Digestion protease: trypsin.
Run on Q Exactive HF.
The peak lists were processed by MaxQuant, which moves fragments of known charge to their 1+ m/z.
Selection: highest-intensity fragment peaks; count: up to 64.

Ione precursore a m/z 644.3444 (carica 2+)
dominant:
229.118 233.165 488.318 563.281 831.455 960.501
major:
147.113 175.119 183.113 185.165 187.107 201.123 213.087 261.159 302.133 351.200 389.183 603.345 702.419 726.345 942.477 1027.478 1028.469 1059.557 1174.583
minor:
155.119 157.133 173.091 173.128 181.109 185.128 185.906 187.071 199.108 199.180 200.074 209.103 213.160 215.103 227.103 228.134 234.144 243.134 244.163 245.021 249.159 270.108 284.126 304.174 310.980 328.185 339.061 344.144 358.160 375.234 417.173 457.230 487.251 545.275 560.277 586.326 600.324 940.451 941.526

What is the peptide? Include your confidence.
LDVEEVDLSLR
Match probability: 0.99
Close rivals: nothing close

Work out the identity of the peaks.
y1: 175.119
int DV-CO: 187.107
a2: 201.123
int DV: 215.103
b2: 229.118
b3: 328.185
int DVE: 344.144
int VEE: 358.160
y3: 375.234
b4: 457.230
y4: 488.318
y5-NH3: 586.326
y5: 603.345
y6: 702.419
y7: 831.455
y8-H2O: 942.477
y8: 960.501
y9: 1059.557
y10: 1174.583

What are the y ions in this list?
y1, y3, y4, y5, y6, y7, y8, y9 and y10.

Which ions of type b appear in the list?
b2, b3 and b4.

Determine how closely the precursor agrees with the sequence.
m/z (calc) = 644.3432; error = +1.9 ppm.

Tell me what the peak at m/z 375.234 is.
The peak at m/z 375.234 is the ion y3, which here means the last 3 residues (SLR), charge 1+.